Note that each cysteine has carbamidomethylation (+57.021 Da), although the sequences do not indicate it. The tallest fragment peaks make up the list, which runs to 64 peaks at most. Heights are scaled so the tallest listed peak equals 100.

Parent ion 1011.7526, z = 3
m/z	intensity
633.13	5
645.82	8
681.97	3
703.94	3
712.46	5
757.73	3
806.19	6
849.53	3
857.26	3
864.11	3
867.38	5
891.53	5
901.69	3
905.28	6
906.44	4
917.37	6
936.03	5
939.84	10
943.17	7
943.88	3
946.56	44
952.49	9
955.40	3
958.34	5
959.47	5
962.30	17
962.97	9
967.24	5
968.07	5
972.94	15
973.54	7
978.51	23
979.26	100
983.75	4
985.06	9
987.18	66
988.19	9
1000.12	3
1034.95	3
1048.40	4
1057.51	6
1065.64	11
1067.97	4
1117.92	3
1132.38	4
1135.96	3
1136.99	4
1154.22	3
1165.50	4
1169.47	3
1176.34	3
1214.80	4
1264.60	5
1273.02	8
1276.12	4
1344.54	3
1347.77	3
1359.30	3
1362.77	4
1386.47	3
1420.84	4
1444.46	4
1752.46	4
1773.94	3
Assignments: 1065.64 (y_10); 806.19 (b_7); 985.06 (b_16 2+); 1362.77 (b_24 2+); 962.97 (b_25 3+); 936.03 (b_16-H3PO4 2+); 1214.80 (b_22-H3PO4 2+); 979.26 (precursor-H3PO4 3+)
Call: [Gln->pyro-Glu]-QKGAYCDLS[Phospho]S[Phospho]EEEEKAGNESLGVVYK, probability 0.55; else [Gln->pyro-Glu]-QKGAYCDLS[Phospho]SEEEEKAGNES[Phospho]LGVVYK, probability 0.10; else [Gln->pyro-Glu]-QKGAYCDLSSEEEEKAGNES[Phospho]LGVVY[Phospho]K, probability 0.10; else [Gln->pyro-Glu]-QKGAYCDLSS[Phospho]EEEEKAGNES[Phospho]LGVVYK, probability 0.05; else something else, probability 0.20
The doubt is over which residue is modified.
Species: Mus musculus
Precursor neutral mass: 3032.236 Da

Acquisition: The sample derives from Mus musculus. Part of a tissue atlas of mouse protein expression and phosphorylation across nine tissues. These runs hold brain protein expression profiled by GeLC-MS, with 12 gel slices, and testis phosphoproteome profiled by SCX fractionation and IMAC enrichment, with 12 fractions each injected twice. Sample conditions: run type: fraction series; material: testis; extract: phosphopeptides, SCX-IMAC enrichment; fraction: 9. enzyme=trypsin. Mass spectrometer LTQ Orbitrap, fragmentation CID. Fragments were measured at unit resolution, so match them within 0.5 m/z.